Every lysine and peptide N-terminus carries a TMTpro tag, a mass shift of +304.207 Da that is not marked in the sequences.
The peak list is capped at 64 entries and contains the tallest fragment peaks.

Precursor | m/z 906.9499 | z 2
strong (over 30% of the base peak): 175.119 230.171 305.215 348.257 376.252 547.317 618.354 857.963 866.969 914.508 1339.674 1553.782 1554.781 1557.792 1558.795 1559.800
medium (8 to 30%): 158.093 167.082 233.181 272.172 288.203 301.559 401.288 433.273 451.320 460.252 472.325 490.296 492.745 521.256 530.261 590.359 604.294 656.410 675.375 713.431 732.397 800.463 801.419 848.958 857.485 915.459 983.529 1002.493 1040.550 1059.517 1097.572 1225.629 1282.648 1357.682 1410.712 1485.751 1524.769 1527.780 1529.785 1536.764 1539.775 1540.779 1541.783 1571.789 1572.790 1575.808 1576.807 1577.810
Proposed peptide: AGGGAGGS(+79.97)GGSGPSAILR
Reliability: almost certain
Mods: phosphorylation on S8
Chemical formula: C65[13C]7H123N22[15N]2O28P
Theoretical neutral mass: 1811.8852 Da
Intensity explained: 51%
Bond coverage: 16 of 17
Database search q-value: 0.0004
Source protein: Voltage-dependent calcium channel gamma-8 subunit (Cacng8, Q8VHW2)
Residues: 244-261
Precursor neutral mass: 1811.885 Da
Stretches of unproven order: P13-S14
What each peak is:
- 175.119: y1
- 288.203: y2
- 401.288: y3
- 472.325: y4
- 656.410: y6
- 713.431: y7
- 800.463: y8
- 857.485: y9
- 914.508: y10
- 376.252: b1
- 433.273: b2
- 490.296: b3
- 547.317: b4
- 618.354: b5
- 675.375: b6
- 732.397: b7
- 158.093: y1-NH3
- 983.529: y11-H3PO4
- 1040.550: y12-H3PO4
- 1097.572: y13-H3PO4
- 1225.629: y15-H3PO4
- 1282.648: y16-H3PO4
- 1339.674: y17-H3PO4
- 801.419: b8-H3PO4
- 915.459: b10-H3PO4
- 1002.493: b11-H3PO4
- 1059.517: b12-H3PO4
- 348.257: a1
- 590.359: a5
- 857.963: parent-H3PO4 2+
- 305.215: tag ion

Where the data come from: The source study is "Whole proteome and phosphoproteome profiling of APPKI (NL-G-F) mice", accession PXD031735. The sample analysed here came from Mus musculus. Experimental condition: material: brain. Digested with trypsin. Instrument = Q Exactive HF; fragmentation = HCD.